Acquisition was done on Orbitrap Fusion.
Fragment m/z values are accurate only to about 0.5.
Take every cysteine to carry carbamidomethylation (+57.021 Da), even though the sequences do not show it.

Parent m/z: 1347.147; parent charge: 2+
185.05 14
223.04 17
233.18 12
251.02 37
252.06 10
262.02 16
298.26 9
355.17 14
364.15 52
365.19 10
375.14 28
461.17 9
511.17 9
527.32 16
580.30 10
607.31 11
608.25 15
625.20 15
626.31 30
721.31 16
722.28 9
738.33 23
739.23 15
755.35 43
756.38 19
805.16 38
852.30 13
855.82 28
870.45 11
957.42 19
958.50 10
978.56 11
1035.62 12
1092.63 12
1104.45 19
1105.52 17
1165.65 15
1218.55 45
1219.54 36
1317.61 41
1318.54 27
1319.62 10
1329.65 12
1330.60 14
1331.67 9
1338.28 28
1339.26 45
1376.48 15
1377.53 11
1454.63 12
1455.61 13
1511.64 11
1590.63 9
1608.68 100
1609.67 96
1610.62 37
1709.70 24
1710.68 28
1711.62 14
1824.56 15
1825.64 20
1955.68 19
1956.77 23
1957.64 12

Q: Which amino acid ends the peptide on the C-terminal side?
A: Arginine (R).

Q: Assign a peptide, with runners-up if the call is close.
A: SYLFNIMDTPGHVNFSDEVTAGLR[+10.0083] (near certain)

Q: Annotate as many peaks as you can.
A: 185.05 = y1 | 298.26 = y2 | 355.17 = y3 | 527.32 = y5 | 626.31 = y6 | 755.35 = y7 | 870.45 = y8 | 957.42 = y9 | 1104.45 = y10 | 1218.55 = y11 | 1317.61 = y12 | 1454.63 = y13 | 1511.64 = y14 | 1608.68 = y15 | 805.16 = y15++ | 1709.70 = y16 | 855.82 = y16++ | 978.56 = y18++ | 1165.65 = y21++ | 251.02 = b2 | 364.15 = b3 | 511.17 = b4 | 625.20 = b5 | 738.33 = b6 | 1376.48 = b12 | 1590.63 = y15-H2O | 607.31 = b5-H2O | 721.31 = b6-NH3 | 852.30 = b7-NH3 | 223.04 = a2 | 608.25 = b5-NH3 or y6-H2O | 1338.28 = p-H2O++ | 365.19 = b3 M+1 | 722.28 = b6-NH3 M+1 | 756.38 = y7 M+1 | 958.50 = y9 M+1 | 1105.52 = y10 M+1 | 1219.54 = y11 M+1 | 1318.54 = y12 M+1 | 1377.53 = b12 M+1 | 1455.61 = y13 M+1 | 1609.67 = y15 M+1 | 1710.68 = y16 M+1

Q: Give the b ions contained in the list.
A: b2, b3, b4, b5, b6 and b12.

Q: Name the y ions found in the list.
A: y1, y2, y3, y5, y6, y7, y8, y9, y10, y11, y12, y13, y14, y15, y16, y18 and y21.